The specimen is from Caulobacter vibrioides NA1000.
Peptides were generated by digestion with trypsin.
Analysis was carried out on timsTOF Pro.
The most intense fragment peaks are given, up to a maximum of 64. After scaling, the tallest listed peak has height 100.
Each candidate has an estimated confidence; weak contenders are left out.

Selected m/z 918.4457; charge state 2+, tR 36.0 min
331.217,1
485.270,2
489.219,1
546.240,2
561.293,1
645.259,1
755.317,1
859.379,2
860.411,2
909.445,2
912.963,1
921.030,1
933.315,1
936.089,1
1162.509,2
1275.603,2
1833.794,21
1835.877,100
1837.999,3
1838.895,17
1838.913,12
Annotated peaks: 561.29 y5, 485.27 b4, 860.41 b7 +PYD, 546.24 b9 2+ +AC[Carbamidomethyl], 1162.51 b10 +A, 1275.60 b11 +L, 909.45 precursor-H2O 2+, 1835.88 precursor
Shortlist:
- AAWRPYDAC[Carbamidomethyl]ALIEDGK - fairly high, 90%
Modified residues: carbamidomethylation on C9 | Formula: C81H122N22O25S | Calculated monoisotopic mass: 1834.8672 Da | Error: +5.2 ppm | Matched intensity: 63% | Cleavages seen: 5 of 15 | Protein: S-formylglutathione hydrolase (CCNA_02600, A0A0H3CB24) | Protein's organism: Caulobacter vibrioides | Measured neutral mass: 1834.877 Da | Residues whose order the peaks leave open: A1-R4, P5-D7, A8-C9, I12-K16